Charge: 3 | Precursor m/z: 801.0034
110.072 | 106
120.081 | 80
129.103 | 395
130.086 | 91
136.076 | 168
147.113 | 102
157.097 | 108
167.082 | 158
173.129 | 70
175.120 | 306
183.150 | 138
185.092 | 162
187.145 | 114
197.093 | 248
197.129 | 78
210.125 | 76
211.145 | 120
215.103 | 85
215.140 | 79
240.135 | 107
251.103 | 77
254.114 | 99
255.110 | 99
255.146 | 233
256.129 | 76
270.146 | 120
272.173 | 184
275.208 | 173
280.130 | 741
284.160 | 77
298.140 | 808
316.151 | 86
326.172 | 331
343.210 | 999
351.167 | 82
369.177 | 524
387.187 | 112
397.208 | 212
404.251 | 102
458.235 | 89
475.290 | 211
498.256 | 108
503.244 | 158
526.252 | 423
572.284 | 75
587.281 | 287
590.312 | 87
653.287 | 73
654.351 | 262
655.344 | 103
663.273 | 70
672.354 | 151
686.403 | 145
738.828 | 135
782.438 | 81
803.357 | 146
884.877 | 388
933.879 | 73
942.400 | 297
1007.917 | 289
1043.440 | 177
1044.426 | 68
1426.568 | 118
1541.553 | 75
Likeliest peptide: [Acetyl]-ATTAMDYENANGDRFDEDAPR, 99%
Molecular formula: C98H145N29O40S
Monoisotopic mass: 2399.9924 Da
Precursor mass error: -1.7 ppm
Backbone bonds with an ion: 13 of 20
From protein: RRM domain-containing protein (NCU04164, V5IPH9)
Taxon: Neurospora crassa
Identified fragments:
110.072 | 106 (?)
120.081 | 80 (imm F)
129.103 | 395 (?)
130.086 | 91 (?)
136.076 | 168 (imm Y)
147.113 | 102 (?)
157.097 | 108 (?)
167.082 | 158 (?)
173.129 | 70 (?)
175.120 | 306 (y1)
183.150 | 138 (?)
185.092 | 162 (?)
187.145 | 114 (?)
197.093 | 248 (b2-H2O)
197.129 | 78 (?)
210.125 | 76 (?)
211.145 | 120 (?)
215.103 | 85 (b2)
215.140 | 79 (?)
240.135 | 107 (?)
251.103 | 77 (?)
254.114 | 99 (?)
255.110 | 99 (?)
255.146 | 233 (y2-NH3)
256.129 | 76 (?)
270.146 | 120 (?)
272.173 | 184 (y2)
275.208 | 173 (?)
280.130 | 741 (?)
284.160 | 77 (?)
298.140 | 808 (b3-H2O)
316.151 | 86 (b3)
326.172 | 331 (?)
343.210 | 999 (y3)
351.167 | 82 (?)
369.177 | 524 (b4-H2O)
387.187 | 112 (b4)
397.208 | 212 (?)
404.251 | 102 (?)
458.235 | 89 (y4)
475.290 | 211 (?)
498.256 | 108 (?)
503.244 | 158 (y8^2)
526.252 | 423 (?)
572.284 | 75 (?)
587.281 | 287 (y5)
590.312 | 87 (?)
653.287 | 73 (?)
654.351 | 262 (?)
655.344 | 103 (?)
663.273 | 70 (?)
672.354 | 151 (?)
686.403 | 145 (?)
738.828 | 135 (y13^2)
782.438 | 81 (?)
803.357 | 146 (y14^2)
884.877 | 388 (y15^2)
933.879 | 73 (y16-NH3^2)
942.400 | 297 (y16^2)
1007.917 | 289 (y17^2)
1043.440 | 177 (y18^2)
1044.426 | 68 (?)
1426.568 | 118 (?)
1541.553 | 75 (?)

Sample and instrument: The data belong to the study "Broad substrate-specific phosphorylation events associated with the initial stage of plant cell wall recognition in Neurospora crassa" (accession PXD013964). The sample derives from Neurospora crassa. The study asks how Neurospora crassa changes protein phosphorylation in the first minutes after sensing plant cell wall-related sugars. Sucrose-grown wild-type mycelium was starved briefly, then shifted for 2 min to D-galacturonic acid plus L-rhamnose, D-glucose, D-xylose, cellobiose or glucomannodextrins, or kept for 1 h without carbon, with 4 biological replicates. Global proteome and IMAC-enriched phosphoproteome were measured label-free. Sample conditions: strain: FGSC 2489; genotype: wild type; medium: Vogel's salts, pre-grown on 2% sucrose; treatment: cellobiose; dose: 0.5%; time: 2 minute. Cleavage enzyme: trypsin. The mass spectrometer was Q Exactive.